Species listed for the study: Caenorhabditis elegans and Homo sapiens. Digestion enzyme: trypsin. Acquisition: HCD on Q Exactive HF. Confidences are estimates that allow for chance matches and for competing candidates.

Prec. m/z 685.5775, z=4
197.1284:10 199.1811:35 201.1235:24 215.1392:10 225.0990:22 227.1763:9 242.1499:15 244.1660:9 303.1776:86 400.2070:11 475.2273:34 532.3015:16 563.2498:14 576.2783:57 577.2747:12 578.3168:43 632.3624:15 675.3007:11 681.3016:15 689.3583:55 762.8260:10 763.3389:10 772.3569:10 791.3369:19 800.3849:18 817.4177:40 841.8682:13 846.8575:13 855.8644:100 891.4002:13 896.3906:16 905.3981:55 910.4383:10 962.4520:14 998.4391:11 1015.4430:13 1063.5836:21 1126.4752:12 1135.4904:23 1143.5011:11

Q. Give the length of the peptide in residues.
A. It has 24 residues.

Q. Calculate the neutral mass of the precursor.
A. 2738.281 Da, obtained as 4 × (m/z − 1.00728).

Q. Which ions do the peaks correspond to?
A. 197.1284 internal TI-H2O; 215.1392 internal TI; 225.0990 b2; 242.1499 internal IQ; 303.1776 y2; 400.2070 y7-H2O++; 475.2273 y4; 576.2783 y5; 675.3007 internal PEYGEV; 681.3016 b12++; 689.3583 y6; 762.8260 b13++; 791.3369 b14++; 800.3849 y7-NH3; 817.4177 y7; 846.8575 b15-H2O++; 855.8644 b15++; 896.3906 b16-H2O++; 905.3981 b16++; 998.4391 b9; 1135.4904 b10

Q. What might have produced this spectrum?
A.
1) HSC(+57.02)NGTIVEHPEYGEVIQLTGDQR 99%

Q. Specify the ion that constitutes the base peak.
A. Ion b15++ is the peak at m/z 855.8644: the first 15 residues (HSCNGTIVEHPEYGE), charge 2+.

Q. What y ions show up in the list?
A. y2, y4, y5, y6 and y7.

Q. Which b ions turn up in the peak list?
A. b2, b9, b10, b12, b13, b14, b15 and b16.